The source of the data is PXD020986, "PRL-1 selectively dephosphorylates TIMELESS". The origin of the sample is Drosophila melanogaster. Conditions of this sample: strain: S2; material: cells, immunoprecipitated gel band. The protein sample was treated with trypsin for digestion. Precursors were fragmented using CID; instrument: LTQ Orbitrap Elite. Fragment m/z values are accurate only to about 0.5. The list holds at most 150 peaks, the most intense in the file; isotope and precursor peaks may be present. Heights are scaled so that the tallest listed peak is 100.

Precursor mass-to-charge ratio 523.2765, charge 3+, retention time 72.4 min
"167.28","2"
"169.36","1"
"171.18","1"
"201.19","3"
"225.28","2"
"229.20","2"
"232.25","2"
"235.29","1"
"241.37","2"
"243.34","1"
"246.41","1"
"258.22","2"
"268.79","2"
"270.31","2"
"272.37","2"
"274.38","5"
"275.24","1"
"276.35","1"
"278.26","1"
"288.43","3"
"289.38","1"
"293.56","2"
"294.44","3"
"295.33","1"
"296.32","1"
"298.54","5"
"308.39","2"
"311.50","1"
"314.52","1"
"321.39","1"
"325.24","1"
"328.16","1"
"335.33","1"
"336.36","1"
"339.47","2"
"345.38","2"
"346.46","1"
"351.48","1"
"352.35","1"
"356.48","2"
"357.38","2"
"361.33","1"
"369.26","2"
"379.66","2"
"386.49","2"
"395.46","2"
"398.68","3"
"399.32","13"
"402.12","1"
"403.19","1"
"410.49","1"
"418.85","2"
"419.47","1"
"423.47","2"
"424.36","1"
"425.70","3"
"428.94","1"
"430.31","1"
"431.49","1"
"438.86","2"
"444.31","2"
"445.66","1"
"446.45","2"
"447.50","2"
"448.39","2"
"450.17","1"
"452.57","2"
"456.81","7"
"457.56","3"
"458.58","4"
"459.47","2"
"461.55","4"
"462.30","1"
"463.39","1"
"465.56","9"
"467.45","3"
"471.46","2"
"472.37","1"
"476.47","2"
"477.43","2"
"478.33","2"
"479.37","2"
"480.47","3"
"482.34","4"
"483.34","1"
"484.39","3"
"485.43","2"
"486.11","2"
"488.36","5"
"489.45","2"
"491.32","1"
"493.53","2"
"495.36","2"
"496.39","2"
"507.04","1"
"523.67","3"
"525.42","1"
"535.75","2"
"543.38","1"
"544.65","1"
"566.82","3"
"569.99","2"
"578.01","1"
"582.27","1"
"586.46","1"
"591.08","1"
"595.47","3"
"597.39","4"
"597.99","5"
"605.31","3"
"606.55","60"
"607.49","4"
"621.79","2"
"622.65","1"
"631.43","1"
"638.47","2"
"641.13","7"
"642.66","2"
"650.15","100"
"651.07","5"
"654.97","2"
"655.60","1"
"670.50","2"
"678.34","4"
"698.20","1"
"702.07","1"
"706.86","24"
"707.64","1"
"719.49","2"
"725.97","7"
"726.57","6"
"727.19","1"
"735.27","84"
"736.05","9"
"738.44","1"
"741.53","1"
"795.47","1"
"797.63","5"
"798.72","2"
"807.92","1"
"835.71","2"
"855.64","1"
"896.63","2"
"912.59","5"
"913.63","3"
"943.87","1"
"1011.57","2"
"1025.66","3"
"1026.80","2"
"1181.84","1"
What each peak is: {"288.43": "y2", "482.34": "y3", "595.47": "y4", "797.63": "y6", "399.32": "y6²⁺", "912.59": "y7", "456.81": "y7²⁺", "1025.66": "y8", "606.55": "y9²⁺", "650.15": "y10²⁺", "706.86": "y11²⁺", "735.27": "y12²⁺", "638.47": "b6-H2O", "465.56": "y11-H2O³⁺ or y3-NH3", "483.34": "y3 M+1", "798.72": "y6 M+1", "913.63": "y7 M+1", "1026.80": "y8 M+1"}
Peptide matches:
1) VGLSWLDSDLH(cam)LR (0.70)
Neutral mass: 1566.808 Da